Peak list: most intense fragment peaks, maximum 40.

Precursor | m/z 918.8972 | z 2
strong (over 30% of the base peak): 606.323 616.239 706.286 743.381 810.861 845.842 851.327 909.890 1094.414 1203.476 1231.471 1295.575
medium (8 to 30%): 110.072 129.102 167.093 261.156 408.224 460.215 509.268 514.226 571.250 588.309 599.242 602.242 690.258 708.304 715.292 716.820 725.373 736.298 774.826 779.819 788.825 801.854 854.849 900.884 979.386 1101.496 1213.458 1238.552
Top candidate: TDTSH[+57.0215]HDQDHPTFNK
Estimated confidence: 0.65
Other candidates: TDTSHH[+57.0215]DQDHPTFNK, 0.10; something else, 0.25
Neutral mass: 1835.780 Da
Fragment assignments for the first candidate: 110.07 Imm-H, 129.10 y1-H2O, 261.16 y2, 408.22 y3, 460.22 int(PTFN), 509.27 y4, 571.25 a5, 588.31 y5-H2O, 599.24 b5, 606.32 y5, 616.24 b10^2+, 706.29 b12-H2O^2+, 708.30 y11-NH3^2+, 715.29 b12^2+, 716.82 y11^2+, 725.37 y6-H2O, 736.30 b6, 743.38 y6, 779.82 b13-H2O^2+, 788.83 b13^2+, 801.85 y13-H2O^2+, 810.86 y13^2+, 845.84 b14^2+, 851.33 b7, 909.89 prec-H2O^2+, 979.39 b8, 1094.41 b9, 1101.50 y9, 1203.48 a10, 1213.46 b10-H2O, 1231.47 b10, 1238.55 y10

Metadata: This one is from Homo sapiens. The sample: material: amniotic fluid. Digestion: trypsin. Measured on Orbitrap Exploris 480.